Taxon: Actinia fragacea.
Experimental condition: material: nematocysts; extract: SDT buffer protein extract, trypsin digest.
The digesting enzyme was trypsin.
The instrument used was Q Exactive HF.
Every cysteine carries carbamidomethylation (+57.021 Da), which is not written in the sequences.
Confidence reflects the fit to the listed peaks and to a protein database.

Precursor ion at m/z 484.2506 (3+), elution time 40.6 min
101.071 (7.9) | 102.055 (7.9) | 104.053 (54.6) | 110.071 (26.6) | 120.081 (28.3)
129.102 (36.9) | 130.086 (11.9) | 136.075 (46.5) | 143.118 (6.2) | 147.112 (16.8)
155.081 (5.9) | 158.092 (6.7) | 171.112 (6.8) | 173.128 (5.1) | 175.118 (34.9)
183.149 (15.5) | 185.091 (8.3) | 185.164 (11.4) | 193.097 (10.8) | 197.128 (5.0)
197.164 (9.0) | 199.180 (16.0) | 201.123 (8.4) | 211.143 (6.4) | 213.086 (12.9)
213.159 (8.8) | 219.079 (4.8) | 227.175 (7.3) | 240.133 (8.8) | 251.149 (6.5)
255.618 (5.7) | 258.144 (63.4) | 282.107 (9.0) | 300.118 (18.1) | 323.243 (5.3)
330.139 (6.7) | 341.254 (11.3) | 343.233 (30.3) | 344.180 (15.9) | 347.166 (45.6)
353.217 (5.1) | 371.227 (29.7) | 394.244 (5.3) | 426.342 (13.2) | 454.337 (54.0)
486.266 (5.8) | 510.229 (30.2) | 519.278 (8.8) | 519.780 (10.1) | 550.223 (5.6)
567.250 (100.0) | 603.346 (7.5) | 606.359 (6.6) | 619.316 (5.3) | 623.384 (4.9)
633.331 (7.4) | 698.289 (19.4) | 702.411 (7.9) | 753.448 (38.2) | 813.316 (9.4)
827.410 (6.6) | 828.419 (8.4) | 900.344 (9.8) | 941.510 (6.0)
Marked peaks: y5 (567.250), immonium M (104.053), b4 (454.337), immonium Y (136.075), y3 (347.166), b7 (753.448), y1 (175.118), y4 (510.229), y6 (698.289), int(PSD) (300.118), int(IP-CO) (183.149), a4 (426.342), int(LV-CO) (185.164), b3 (341.254), y8 (900.344), y7 (813.316), int(PSD-H2O) (282.107), int(LV) (213.159), int(PS) (185.091), y1-NH3 (158.092), y3-NH3 (330.139), int(IP) (211.143), b9 (941.510), y4 2+ (255.618), y5-NH3 (550.223), b3-H2O (323.243)
Ranking:
  KLVIPSDMGYGDR [high, 99%]
Modified residues: none; Formula: C63H103N17O20S; Calculated mass: 1449.7286 Da; Bonds covered: 9 of 12; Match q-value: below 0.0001; Source protein: peptidylprolyl isomerase (LOC116288405, A0A6P8HEJ7); Residues: 103-115; Measured neutral mass: 1449.730 Da